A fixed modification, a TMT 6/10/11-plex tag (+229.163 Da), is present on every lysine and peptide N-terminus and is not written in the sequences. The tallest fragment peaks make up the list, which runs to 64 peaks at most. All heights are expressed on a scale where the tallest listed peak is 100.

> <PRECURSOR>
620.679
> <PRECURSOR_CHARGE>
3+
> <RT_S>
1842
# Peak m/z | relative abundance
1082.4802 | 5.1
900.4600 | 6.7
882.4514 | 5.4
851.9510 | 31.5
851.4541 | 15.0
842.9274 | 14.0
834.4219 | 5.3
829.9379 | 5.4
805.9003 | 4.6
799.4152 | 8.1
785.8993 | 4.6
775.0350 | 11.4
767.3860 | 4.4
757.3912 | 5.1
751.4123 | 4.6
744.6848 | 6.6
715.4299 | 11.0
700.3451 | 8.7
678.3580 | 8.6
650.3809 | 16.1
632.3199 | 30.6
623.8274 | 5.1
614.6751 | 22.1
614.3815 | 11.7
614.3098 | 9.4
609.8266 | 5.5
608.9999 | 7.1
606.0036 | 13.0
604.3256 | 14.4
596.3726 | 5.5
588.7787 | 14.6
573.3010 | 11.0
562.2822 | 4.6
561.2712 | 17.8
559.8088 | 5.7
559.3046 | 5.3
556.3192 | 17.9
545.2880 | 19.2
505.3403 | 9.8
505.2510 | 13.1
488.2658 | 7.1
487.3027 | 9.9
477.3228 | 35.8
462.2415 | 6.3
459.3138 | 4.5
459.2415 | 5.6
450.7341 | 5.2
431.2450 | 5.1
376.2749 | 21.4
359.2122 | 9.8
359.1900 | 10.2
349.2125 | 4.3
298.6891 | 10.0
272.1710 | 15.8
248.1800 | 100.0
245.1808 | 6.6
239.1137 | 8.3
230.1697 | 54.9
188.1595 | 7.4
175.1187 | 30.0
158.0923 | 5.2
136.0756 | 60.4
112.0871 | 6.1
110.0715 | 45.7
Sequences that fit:
#1 ESDRVTVETHTK - secure, 99%
Elemental formula: C73[13C]8H136N20[15N]2O27
Explained intensity: 37%
Backbone bonds with an ion: 7 of 11
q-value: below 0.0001
Protein: Titin (TTN, A0A5F5PKC5)
Species: Equus caballus
Precursor neutral mass: 1859.015 Da
Residues whose order the peaks leave open: S2-D3, V5-E8
Assigned peaks: y1 376.27; y2 477.32; y3 614.38; y4 715.43; y9++ 650.38; y11++ 751.41; b1 359.21; b3 561.27; b4++ 359.19; b8++ 573.30; b9++ 623.83; y2-H2O 459.31; y3-H2O 596.37; y3-H2O++ 298.69; y4-H2O++ 349.21; b4-NH3 700.35; b5-NH3 799.42; b6-NH3 900.46; b6-NH3++ 450.73; p-H2O+++ 614.68; immonium H 110.07; immonium R-NH3 112.09; whole tag 230.17

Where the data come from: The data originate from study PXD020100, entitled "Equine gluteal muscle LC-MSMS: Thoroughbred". Sampled organism(s): Equus caballus. Snap-frozen gluteus medius lysed in RIPA with protease inhibitors, FASP trypsin digestion, TMT11 labelling, fractionation, 125 min PepMap RSLC nanoLC, Q Exactive HF-X, top-20 HCD (120k MS1, 45k MS2). Recorded for this sample: strain: Thoroughbred; material: gluteus medius muscle; mixed groups: 5 RER-susceptible and 5 control horses in one TMT11 multiplex. The proteins had been digested by trypsin.